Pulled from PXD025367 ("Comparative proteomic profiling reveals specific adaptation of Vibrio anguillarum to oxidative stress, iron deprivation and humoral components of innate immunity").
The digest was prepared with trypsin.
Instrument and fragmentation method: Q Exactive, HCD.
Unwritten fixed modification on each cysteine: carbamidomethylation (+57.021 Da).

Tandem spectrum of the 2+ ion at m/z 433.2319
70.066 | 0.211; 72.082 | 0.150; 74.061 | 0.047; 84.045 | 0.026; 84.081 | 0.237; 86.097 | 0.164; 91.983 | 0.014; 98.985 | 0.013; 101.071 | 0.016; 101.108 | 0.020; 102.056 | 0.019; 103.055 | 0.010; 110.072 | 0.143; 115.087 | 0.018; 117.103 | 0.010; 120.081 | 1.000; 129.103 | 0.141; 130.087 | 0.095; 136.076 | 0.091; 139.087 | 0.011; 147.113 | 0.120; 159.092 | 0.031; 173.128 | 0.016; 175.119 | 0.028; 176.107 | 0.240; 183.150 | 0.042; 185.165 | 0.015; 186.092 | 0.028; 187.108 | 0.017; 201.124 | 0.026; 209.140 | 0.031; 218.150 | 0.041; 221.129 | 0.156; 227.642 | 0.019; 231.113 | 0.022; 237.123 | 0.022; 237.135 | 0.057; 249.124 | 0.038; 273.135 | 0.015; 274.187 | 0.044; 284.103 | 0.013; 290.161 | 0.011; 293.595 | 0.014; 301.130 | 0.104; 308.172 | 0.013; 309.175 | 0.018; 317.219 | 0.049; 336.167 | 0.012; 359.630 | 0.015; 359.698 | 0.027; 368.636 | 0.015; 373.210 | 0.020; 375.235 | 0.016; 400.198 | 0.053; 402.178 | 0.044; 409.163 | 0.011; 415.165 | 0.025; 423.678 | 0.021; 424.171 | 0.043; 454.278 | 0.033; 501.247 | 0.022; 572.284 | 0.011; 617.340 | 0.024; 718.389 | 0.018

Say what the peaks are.
72.082 [V immonium], 74.061 [T immonium], 84.081 [K-NH3 immonium], 101.108 [K immonium], 110.072 [H immonium], 120.081 [F immonium], 129.103 [y1-H2O], 130.087 [y1-NH3], 136.076 [Y immonium], 147.113 [y1], 201.124 [y2-NH3], 209.140 [int HV-CO], 218.150 [y2], 221.129 [a2], 227.642 [y4++], 231.113 [b2-H2O], 237.135 [int HV], 249.124 [b2], 273.135 [int YH-CO], 301.130 [int YH], 308.172 [int HVA], 309.175 [y5++], 317.219 [y3], 359.698 [y6++], 400.198 [int YHV], 402.178 [int TYH], 454.278 [y4], 501.247 [int TYHV], 617.340 [y5], 718.389 [y6]

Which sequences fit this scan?
- FTYHVAK (prob. 99%)